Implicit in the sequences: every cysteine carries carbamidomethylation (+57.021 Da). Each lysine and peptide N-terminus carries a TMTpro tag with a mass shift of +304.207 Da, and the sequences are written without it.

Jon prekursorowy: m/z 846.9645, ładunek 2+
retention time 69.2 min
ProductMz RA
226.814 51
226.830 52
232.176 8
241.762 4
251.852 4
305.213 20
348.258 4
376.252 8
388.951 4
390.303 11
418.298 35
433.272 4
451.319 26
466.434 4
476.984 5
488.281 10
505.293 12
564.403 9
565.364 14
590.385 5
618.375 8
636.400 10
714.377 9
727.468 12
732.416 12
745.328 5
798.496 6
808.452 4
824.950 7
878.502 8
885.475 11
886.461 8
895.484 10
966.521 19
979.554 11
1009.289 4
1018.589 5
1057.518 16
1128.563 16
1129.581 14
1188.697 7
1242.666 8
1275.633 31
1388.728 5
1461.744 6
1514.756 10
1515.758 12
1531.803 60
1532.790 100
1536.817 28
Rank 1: LFAGNATPELAQ(+0.98)R, 0.95
Theoretical neutral mass: 1691.9167 Da | Mass error: -1.3 ppm | Cleavages seen: 7 of 12
Peaks accounted for:
mz,ion
305.213,cleaved tag
390.303,a1
418.298,b1
488.281,y4
565.364,b2
636.400,b3
714.377,y6
878.502,b6
886.461,y8
979.554,b7
1057.518,y10
1128.563,y11
1275.633,y12

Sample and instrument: Enzyme: trypsin. Acquired on Orbitrap Fusion Lumos.